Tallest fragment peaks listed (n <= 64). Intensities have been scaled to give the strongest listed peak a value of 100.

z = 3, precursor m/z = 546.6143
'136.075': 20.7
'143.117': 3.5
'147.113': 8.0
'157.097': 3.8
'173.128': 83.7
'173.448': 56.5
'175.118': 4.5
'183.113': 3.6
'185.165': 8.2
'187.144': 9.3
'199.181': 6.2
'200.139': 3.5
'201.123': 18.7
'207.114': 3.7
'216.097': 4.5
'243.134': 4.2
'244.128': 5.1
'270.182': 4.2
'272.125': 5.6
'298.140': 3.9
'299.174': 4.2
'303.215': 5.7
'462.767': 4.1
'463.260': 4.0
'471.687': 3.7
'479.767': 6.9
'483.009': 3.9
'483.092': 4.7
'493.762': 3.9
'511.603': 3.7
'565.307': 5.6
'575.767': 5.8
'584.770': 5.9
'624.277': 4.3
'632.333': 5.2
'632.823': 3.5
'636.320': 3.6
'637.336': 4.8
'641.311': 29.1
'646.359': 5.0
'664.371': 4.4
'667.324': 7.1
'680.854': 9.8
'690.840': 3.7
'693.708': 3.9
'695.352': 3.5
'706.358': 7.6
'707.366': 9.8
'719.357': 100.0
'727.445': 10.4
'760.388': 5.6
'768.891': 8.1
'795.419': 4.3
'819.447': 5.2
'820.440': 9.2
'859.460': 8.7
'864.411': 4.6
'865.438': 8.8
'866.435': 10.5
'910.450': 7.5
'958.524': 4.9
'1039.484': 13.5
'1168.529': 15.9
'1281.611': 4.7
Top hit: TVGVIEEDK[Carboxymethyl]EYGIK (very weak); or TVGVIEEDKEYGIK[Carboxymethyl] (very weak)
The doubt is over which residue is modified.
Labelled peaks, taking the likeliest candidate:
719.36 y12²⁺
173.13 a2
641.31 y10²⁺
136.08 immonium Y
201.12 b2
1168.53 y9
1039.48 y8
768.89 y13²⁺
147.11 y1
910.45 y7
584.77 y9²⁺
575.77 y9-H2O²⁺
760.39 y13-NH3²⁺
1281.61 y10
795.42 y6
270.18 int. GVI
243.13 int. IE
463.26 y4-NH3
157.10 int. VG
690.84 y11²⁺
183.11 b2-H2O

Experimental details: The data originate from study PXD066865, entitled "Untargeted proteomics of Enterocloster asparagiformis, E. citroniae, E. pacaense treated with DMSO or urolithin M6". The sample: material: cell lysate; treatment: vehicle (DMSO); time: 4 h. Protease used: trypsin. Instrument | Orbitrap Fusion.